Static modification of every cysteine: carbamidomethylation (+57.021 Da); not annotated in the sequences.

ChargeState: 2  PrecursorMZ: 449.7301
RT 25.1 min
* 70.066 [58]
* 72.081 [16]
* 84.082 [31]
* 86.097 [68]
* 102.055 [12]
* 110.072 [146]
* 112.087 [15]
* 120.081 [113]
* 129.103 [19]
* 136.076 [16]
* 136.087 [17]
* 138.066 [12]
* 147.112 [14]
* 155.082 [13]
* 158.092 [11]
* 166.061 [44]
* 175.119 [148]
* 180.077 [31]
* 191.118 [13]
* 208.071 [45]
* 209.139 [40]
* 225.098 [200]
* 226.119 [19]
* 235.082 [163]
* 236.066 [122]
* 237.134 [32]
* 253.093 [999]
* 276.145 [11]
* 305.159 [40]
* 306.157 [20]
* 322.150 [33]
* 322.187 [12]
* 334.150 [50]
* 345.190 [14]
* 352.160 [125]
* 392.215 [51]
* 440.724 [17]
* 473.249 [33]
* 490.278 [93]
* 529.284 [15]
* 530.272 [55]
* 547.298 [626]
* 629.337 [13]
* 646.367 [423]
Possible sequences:
- DHVGPAFR: 0.99
Formula: C40H59N13O11; Calculated monoisotopic mass: 897.4457 Da; Precursor mass error: -0.1 ppm; Protein: Glucosylceramidase (DPMN_085471, A0A9D4BLY6); Location: 252-259; Measured neutral mass: 897.446 Da; Order not fixed by the main ion series: P5-A6
Labelled peaks: 175.119 y1 | 322.187 y2 | 490.278 y4 | 547.298 y5 | 646.367 y6 | 392.215 y7++ | 253.093 b2 | 352.160 b3 | 158.092 y1-NH3 | 305.159 y2-NH3 | 473.249 y4-NH3 | 530.272 y5-NH3 | 629.337 y6-NH3 | 235.082 b2-H2O | 334.150 b3-H2O | 225.098 a2 | 440.724 p-H2O++ | 155.082 internal GP | 209.139 internal HV-CO | 226.119 internal GPA | 237.134 internal HV | 70.066 immonium P | 72.081 immonium V | 110.072 immonium H | 112.087 immonium R-NH3 | 120.081 immonium F

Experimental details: Sampled organism(s): Dreissena polymorpha. The proteins were cleaved with trypsin. Measured on Q Exactive HF.